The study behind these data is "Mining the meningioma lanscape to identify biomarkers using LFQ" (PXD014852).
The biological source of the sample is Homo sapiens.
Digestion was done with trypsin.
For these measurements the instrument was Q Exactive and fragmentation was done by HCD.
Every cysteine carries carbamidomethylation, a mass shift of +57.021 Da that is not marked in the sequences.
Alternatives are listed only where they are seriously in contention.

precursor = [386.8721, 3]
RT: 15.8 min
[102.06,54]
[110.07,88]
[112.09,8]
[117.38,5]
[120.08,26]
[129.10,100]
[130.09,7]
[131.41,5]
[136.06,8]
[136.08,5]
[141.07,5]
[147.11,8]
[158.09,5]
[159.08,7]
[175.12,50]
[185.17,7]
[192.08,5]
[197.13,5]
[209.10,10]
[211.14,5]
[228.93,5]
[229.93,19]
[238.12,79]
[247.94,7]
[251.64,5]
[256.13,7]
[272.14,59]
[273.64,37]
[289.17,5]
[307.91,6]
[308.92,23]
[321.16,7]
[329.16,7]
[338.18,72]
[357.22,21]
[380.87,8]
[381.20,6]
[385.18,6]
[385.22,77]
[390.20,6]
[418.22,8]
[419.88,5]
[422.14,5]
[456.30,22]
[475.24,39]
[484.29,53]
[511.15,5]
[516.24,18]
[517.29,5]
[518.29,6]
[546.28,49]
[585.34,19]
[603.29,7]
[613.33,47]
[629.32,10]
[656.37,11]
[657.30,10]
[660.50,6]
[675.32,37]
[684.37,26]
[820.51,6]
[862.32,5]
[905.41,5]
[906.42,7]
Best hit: RDIVEAHYR
Estimated confidence: 99%
Next best: none close
PTMs: none; Chemical formula: C50H79N17O15; Precursor mass error: +0.3 ppm; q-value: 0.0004; Protein match: Glutamine synthetase (GLUL, P15104); Location: 173-181; Taxon: Homo sapiens; Cleavage: one end was not made by the enzyme; Residues the ladder does not order: R1-D2
Fragment matches:
immonium H 110.07
y3++ 238.12
b3 385.22
y2 338.18
b2 272.14
immonium E 102.06
b4 484.29
y1 175.12
y4 546.28
b5 613.33
y3 475.24
y4++ 273.64
y5 675.32
b6 684.37
a4 456.30
a3 357.22
a5 585.34
a6 656.37
int. AH 209.10
immonium R-NH3 112.09
parent-H2O+++ 380.87
y2-NH3 321.16
y5-H2O++ 329.16
parent-NH3+++ 381.20
immonium Y 136.08
y1-NH3 158.09